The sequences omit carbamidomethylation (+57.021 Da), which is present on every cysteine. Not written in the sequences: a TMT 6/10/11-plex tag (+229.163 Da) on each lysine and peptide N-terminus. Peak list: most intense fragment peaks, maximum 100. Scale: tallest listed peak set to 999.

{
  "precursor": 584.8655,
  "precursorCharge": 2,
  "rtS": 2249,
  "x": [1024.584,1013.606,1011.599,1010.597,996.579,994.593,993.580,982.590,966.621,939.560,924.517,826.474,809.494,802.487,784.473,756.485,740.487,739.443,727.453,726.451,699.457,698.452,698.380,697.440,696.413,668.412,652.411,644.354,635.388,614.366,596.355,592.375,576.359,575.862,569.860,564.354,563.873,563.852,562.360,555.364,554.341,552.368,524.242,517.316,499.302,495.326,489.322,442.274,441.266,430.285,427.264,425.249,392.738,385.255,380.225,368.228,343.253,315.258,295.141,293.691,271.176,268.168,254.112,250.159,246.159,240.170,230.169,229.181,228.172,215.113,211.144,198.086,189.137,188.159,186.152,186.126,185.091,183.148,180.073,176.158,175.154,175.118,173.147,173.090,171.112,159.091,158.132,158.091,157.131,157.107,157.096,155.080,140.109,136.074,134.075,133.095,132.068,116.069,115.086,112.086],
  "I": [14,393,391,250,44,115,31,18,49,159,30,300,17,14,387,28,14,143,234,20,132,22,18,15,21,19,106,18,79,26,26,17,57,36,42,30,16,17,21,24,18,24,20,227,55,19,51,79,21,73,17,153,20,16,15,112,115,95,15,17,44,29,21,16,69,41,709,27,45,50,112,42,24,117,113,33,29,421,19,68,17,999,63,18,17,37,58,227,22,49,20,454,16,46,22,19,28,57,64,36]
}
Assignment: LSSPLGPLR
Conf.: 0.50
Also possible: LSSPIGPLR [0.50]
Precursor neutral mass: 1167.716 Da
Fragment ions, assuming the first: 112.086 (imm(R-17)), 155.080 (GP internal), 157.096 (SP-28 internal), 157.107 (y1-18), 158.091 (y1-17), 171.112 (LG internal), 175.118 (y1), 183.148 (PL-28 internal), 185.091 (SP internal), 211.144 (PL internal), 230.169 (tag ion), 271.176 (y2-17), 315.258 (a1), 343.253 (b1), 368.228 (y3-17), 385.255 (y3), 425.249 (y4-17), 430.285 (b2), 442.274 (y4), 489.322 (a3), 499.302 (b3-18), 517.316 (b3), 555.364 (y5), 575.862 (precursor-18^2), 596.355 (b4-18), 614.366 (b4), 635.388 (y6-17), 652.411 (y6), 699.457 (a5), 727.453 (b5), 739.443 (y7), 784.473 (b6), 826.474 (y8)

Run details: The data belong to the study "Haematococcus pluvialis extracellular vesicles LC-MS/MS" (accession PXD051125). Sample conditions: organism: Haematococcus pluvialis; material: extracellular vesicles from culture medium; treatment: high light (350 µmol/m2/s) and sodium acetate (45 mM) stress; extract: exosome protein extraction kit, tryptic peptides; method: TMT labelling, HPLC fractionation, LC-MS/MS. The digesting enzyme was trypsin.